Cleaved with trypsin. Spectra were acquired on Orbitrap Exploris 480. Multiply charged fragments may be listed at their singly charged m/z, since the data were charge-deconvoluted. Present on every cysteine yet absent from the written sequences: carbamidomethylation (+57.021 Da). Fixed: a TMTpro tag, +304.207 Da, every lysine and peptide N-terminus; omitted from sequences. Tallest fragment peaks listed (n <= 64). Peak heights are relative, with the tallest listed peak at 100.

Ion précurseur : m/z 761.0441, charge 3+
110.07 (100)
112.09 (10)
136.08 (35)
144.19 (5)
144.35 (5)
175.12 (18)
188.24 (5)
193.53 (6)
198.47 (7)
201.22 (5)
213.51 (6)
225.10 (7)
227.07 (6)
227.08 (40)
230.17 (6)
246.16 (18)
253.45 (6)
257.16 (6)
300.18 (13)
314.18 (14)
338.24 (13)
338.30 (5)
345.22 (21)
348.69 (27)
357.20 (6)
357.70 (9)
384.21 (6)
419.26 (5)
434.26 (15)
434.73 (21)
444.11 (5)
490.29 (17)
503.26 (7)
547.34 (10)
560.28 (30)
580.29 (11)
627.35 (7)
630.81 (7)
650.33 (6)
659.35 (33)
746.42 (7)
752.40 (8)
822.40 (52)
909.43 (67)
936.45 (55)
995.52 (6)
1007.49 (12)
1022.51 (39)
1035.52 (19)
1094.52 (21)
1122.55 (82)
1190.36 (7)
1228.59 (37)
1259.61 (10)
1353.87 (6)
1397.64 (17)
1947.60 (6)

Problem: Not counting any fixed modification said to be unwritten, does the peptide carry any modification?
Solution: No, none.

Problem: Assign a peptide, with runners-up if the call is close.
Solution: ELCDSIHSVYQANDVAR
Est. probability: 99%
Other contenders: none close

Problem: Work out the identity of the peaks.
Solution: y1 175.12; y2 246.16; y3 345.22; y8 936.45; y9 1035.52; y10 1122.55; y11 1259.61; b1 434.26; b2 547.34; b4 822.40; b5 909.43; b6 1022.51; b7(2+) 580.29; b8-H2O 1228.59; internal-HS 225.10; H immonium 110.07; R-NH3 immonium 112.09; Y immonium 136.08